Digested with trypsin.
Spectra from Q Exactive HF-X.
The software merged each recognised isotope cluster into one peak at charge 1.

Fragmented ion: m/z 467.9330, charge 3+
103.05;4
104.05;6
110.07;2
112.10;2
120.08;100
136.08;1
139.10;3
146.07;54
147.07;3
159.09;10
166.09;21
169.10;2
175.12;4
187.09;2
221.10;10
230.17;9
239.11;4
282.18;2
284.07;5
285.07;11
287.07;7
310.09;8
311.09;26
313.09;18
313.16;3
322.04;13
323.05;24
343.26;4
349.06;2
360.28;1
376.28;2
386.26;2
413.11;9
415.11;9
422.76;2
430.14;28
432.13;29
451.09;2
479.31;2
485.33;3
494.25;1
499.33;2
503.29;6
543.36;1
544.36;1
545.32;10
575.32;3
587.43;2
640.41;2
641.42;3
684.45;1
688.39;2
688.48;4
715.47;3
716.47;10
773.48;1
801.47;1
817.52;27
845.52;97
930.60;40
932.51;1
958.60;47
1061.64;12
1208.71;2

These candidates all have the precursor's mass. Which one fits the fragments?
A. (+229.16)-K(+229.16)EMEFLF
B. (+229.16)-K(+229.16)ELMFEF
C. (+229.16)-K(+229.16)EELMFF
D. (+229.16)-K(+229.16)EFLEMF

C, namely (+229.16)-K(+229.16)EELMFF.

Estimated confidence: 0.98
Peak annotations: 104.05 -> immonium M; 120.08 -> immonium F; 166.09 -> y1+; 230.17 -> cleaved tag; 313.16 -> y2+; 545.32 -> b5++; 587.43 -> b1+; 688.48 -> a2+; 716.47 -> b2+; 817.52 -> a3+; 845.52 -> b3+; 930.60 -> a4+; 958.60 -> b4+